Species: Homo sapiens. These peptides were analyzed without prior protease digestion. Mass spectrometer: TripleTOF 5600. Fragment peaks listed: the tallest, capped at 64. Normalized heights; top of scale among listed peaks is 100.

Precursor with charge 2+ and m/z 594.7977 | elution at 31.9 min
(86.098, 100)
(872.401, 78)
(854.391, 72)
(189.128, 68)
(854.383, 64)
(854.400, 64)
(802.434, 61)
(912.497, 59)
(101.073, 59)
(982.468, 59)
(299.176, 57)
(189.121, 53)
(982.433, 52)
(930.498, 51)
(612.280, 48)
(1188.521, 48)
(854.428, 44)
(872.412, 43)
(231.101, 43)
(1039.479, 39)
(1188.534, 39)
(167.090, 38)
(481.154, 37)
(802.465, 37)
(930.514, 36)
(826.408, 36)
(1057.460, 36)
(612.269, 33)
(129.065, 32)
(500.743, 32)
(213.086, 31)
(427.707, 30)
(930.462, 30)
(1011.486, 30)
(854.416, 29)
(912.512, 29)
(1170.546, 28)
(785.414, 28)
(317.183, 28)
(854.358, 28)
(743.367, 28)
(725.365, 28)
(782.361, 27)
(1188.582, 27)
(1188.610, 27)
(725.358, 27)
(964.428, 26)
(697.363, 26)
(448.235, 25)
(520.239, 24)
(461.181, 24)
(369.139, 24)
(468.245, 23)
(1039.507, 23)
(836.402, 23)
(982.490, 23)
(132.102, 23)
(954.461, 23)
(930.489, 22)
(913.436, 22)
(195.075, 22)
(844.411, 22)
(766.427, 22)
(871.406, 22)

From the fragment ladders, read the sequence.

The precursor at m/z 594.7977, charge 2+, has a neutral mass of 1187.581 Da.

The y ions, taken from the C-terminus, build up from water plus a proton (19.018):
y1 132.102: +113.084 = L/I
y2 189.121: +57.019 = G
y3 317.183: +128.062 = Q
y ion 802.434: +485.251 = residues left unassigned
y ion 930.498: +128.064 = Q
MH+ - last y ion: 258.09 = perhaps E + E

The b series goes from the N-terminus, and its starting value is a proton (1.007):
b ion 743.367: +742.360 = residues left unassigned
b ion 872.412: +129.045 = E
MH+ less water exceeds the last b ion by 298.17, corresponding to residues left unassigned

b 743.367 plus y 802.434 differs from the neutral mass plus two protons by 356.21 = residues left unassigned

What the steps support is <258.09>Q<356.21>EQGL; they leave the rest open. I and L are not distinguished.

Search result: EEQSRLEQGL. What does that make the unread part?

Gap 258.09 -> EE (258.085)
Gap 356.21 -> SRL (356.217)
Whole peptide: calculated 1187.578 Da, measured 1187.581.

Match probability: 99%
Peak labels: 132.10 (y1), 189.12 (y2), 317.18 (y3), 802.43 (y7), 930.50 (y8), 743.37 (b6), 872.41 (b7), 500.74 (b8²⁺), 785.41 (y7-NH3), 912.50 (y8-H2O), 369.14 (b3-H2O), 612.27 (b5-H2O), 725.36 (b6-H2O), 854.40 (b7-H2O), 427.71 (b7-H2O²⁺), 982.47 (b8-H2O), 1039.48 (b9-H2O), 520.24 (b9-H2O²⁺), 231.10 (a2), 844.41 (a7), 1188.58 (prec), 86.10 (imm. L/I)